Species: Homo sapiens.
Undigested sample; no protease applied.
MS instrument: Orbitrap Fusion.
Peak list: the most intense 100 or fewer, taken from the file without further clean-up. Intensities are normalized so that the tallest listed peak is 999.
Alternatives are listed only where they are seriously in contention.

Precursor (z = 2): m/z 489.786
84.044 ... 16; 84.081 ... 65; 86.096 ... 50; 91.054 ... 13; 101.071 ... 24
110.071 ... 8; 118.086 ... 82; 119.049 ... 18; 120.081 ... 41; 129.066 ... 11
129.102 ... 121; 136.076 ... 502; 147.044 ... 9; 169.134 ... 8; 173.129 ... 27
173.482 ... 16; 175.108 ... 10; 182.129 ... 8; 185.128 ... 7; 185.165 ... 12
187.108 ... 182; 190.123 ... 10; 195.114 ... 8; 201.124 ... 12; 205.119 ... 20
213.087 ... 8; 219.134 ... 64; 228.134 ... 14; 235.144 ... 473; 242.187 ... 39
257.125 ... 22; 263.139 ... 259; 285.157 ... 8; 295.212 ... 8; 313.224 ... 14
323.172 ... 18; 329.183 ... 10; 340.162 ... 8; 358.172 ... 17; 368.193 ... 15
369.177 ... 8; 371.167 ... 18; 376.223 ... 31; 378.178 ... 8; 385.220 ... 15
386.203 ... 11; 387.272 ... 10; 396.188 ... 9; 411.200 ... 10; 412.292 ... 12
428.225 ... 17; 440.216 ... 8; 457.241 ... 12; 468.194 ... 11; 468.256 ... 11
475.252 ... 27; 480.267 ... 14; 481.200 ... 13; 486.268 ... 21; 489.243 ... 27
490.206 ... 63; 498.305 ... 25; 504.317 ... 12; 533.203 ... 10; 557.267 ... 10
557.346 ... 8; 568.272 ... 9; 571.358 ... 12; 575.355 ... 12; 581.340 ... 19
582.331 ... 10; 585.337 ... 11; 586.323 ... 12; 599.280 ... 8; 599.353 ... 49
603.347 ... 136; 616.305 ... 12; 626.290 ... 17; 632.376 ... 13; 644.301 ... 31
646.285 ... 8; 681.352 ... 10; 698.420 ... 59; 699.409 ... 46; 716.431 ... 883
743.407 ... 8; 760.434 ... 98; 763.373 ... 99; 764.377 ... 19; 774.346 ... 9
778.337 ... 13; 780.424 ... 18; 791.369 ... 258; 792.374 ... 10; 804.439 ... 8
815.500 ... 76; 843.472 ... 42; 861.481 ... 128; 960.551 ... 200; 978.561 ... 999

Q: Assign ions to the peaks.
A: y1 at 118.086, y2 at 219.134, y5 at 475.252, y6 at 603.347, y7 at 716.431, y8 at 815.500, b2 at 263.139, b3 at 376.223, b4 at 504.317, b5 at 575.355, b6 at 632.376, b7 at 760.434, b8 at 861.481, y2-H2O at 201.124, y3-H2O at 329.183, y4-H2O at 386.203, y5-H2O at 457.241, y6-H2O at 585.337, y6-NH3 at 586.323, y7-H2O at 698.420, y7-NH3 at 699.409, b5-H2O at 557.346, b7-NH3 at 743.407, b8-H2O at 843.472, a2 at 235.144, precursor at 978.561, int(AG) at 129.066, int(LK) at 242.187, int(AGQ) at 257.125, int(LKA) at 313.224, int(AGQT) at 358.172, int(KAGQ) at 385.220, int(VLKA) at 412.292, immonium Q-NH3 at 84.044, immonium K-NH3 at 84.081, immonium L/I at 86.096, immonium Q at 101.071, immonium Y at 136.076

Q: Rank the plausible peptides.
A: YVLKAGQTV
Assignment confidence: 0.99